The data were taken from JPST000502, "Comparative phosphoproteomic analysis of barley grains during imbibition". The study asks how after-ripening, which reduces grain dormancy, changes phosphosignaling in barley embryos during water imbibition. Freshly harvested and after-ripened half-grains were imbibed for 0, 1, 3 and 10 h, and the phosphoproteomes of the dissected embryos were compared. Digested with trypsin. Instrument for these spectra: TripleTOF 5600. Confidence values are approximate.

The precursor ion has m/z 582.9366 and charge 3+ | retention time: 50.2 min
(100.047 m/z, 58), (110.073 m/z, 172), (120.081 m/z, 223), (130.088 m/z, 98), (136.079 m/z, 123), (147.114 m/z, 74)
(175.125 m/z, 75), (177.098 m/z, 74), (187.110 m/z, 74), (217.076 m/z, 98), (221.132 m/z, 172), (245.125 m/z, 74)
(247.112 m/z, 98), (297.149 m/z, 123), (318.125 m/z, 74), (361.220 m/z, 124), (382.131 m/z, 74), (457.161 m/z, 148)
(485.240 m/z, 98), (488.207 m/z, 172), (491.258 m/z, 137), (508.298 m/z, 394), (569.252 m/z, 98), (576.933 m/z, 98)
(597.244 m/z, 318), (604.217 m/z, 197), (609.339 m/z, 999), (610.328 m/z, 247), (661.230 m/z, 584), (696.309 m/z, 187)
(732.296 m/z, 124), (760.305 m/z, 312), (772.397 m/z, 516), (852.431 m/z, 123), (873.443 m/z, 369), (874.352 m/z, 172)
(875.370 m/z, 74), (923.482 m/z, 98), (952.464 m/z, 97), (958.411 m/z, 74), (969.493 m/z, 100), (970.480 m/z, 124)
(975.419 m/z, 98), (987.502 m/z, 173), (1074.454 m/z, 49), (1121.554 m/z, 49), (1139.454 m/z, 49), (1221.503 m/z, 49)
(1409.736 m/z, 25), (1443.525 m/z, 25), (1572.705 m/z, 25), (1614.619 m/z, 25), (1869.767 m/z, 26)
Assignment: HM[+15.9949]DGFGVNTYTFVSR (almost certain)
Formula: C77H111N21O24S
Monoisotopic mass: 1745.7832 Da
Error: +2.8 ppm
Explained intensity: 69%
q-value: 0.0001
Precursor neutral mass: 1745.788 Da
Peak assignments: 110.073 [Imm-H], 120.081 [Imm-F], 187.110 [internal-VS], 245.125 [y2-NH3], 361.220 [y3], 485.240 [y8-H2O 2+], 488.207 [b9 2+], 491.258 [y4-NH3], 508.298 [y4], 576.933 [p-H2O 3+], 597.244 [b6-CH4SO], 604.217 [b5], 609.339 [y5], 661.230 [b6], 696.309 [b7-CH4SO], 760.305 [b7], 772.397 [y6], 873.443 [y7], 874.352 [b8], 969.493 [y8-H2O], 970.480 [y8-NH3], 987.502 [y8], 1221.503 [b11-H2O], 1572.705 [b14]